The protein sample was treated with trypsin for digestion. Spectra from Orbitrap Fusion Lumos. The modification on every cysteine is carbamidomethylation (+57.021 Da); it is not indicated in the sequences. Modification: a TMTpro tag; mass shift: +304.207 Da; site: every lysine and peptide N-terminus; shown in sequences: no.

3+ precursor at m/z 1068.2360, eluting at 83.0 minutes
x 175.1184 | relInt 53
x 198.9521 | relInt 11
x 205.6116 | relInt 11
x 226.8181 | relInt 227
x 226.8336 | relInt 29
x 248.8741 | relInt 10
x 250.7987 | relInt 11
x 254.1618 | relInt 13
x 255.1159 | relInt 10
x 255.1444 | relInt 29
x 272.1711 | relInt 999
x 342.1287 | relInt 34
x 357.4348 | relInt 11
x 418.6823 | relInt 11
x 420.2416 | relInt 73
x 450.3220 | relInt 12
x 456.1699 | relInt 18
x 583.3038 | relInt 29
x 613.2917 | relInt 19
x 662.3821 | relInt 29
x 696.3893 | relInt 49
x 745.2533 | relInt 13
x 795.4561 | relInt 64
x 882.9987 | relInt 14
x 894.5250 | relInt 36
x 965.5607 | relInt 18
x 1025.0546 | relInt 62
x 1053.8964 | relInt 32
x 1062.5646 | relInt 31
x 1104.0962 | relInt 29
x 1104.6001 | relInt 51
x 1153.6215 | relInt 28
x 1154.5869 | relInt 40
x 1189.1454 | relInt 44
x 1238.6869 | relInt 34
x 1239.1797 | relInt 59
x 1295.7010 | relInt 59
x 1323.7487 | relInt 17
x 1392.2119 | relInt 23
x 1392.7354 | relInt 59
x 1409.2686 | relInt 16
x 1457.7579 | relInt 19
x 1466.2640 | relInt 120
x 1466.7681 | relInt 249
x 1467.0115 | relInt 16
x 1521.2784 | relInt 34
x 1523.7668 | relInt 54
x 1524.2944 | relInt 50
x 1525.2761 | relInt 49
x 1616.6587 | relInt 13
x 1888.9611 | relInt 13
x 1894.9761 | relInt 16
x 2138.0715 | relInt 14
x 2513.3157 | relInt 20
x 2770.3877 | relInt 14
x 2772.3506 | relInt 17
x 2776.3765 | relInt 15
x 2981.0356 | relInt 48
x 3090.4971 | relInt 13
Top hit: DYLVVATTRPETLLGDTGVAVNPEDPR
Estimated probability: 99%
Modifications: only the fixed ones | Error: +0.6 ppm | Share of listed intensity explained: 72% | Backbone bonds with an ion: 15 of 26 | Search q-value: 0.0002 | Measured neutral mass: 3201.686 Da | Order not shown by the fragments: T7-R9, P10-D16, T17-G18, P23-D25
Annotated peaks:
m/z 175.1184: y1
m/z 254.1618: y2-H2O
m/z 255.1444: y2-NH3
m/z 272.1711: y2
m/z 342.1287: int(PED)
m/z 420.2416: b1
m/z 456.1699: int(NPED)
m/z 583.3038: b2
m/z 613.2917: y5
m/z 662.3821: b9²⁺
m/z 696.3893: b3
m/z 795.4561: b4
m/z 894.5250: b5
m/z 965.5607: b6
m/z 1025.0546: b16²⁺
m/z 1062.5646: p-NH3³⁺
m/z 1104.0962: b18²⁺
m/z 1104.6001: b18²⁺ isotope
m/z 1153.6215: b19²⁺
m/z 1154.5869: y11
m/z 1189.1454: b20²⁺
m/z 1238.6869: b21²⁺
m/z 1239.1797: b21²⁺ isotope
m/z 1295.7010: b22²⁺
m/z 1323.7487: b9
m/z 1457.7579: b25-NH3²⁺
m/z 1466.2640: b25²⁺
m/z 1466.7681: b25²⁺ isotope